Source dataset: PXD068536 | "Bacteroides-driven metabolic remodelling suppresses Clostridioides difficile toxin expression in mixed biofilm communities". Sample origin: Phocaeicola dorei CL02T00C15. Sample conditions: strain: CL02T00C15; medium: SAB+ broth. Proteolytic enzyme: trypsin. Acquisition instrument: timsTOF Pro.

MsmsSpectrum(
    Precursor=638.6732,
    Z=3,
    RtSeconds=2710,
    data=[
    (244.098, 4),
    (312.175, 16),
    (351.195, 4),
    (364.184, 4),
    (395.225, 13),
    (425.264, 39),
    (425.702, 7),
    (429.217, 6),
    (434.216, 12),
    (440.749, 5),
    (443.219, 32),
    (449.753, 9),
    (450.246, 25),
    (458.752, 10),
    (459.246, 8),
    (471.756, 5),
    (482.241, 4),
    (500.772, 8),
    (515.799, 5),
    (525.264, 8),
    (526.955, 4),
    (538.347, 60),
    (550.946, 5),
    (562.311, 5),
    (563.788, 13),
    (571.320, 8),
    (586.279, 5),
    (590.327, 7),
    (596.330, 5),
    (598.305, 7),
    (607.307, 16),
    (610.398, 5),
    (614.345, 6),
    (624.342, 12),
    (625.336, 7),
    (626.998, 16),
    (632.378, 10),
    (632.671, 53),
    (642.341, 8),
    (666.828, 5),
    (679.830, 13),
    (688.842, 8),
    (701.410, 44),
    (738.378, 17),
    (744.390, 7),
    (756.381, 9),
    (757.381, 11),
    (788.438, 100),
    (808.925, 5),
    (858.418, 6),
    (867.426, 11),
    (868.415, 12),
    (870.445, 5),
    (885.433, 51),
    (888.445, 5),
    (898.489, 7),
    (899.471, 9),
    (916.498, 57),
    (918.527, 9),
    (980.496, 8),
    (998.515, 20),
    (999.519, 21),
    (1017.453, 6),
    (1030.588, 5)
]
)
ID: EGLKDVNELQSYLIHR
Match confidence: secure
Molecular formula: C84H136N24O27
Calculated monoisotopic mass: 1913.0007 Da
Mass error: -1.5 ppm
Bond coverage: 10 of 15
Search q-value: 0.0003
Measured neutral mass: 1912.998 Da
Stretches of unproven order: E1-V6
Peak annotations: 788.438 is y6 | 538.347 is y4 | 916.498 is y7 | 632.671 is precursor-H2O^3 | 885.433 is b8 | 701.410 is y5 | 425.264 is y3 | 443.219 is b8^2 | 450.246 is y7-NH3^2 | 999.519 is b9+i | 998.515 is b9 | 738.378 is b7-H2O | 607.307 is b11^2 | 312.175 is y2 | 563.788 is b10^2 | 679.830 is b12-H2O^2 | 434.216 is b8-H2O^2 | 624.342 is b6-H2O | 868.415 is b8-NH3 | 867.426 is b8-H2O | 458.752 is y7^2 | 756.381 is b7 | 449.753 is y7-H2O^2 | 899.471 is y7-NH3 | 688.842 is b12^2 | 642.341 is b6 | 525.264 is b5-H2O | 980.496 is b9-H2O | 598.305 is b11-H2O^2 | 898.489 is y7-H2O | 870.445 is b15^2 | 364.184 is internal SYL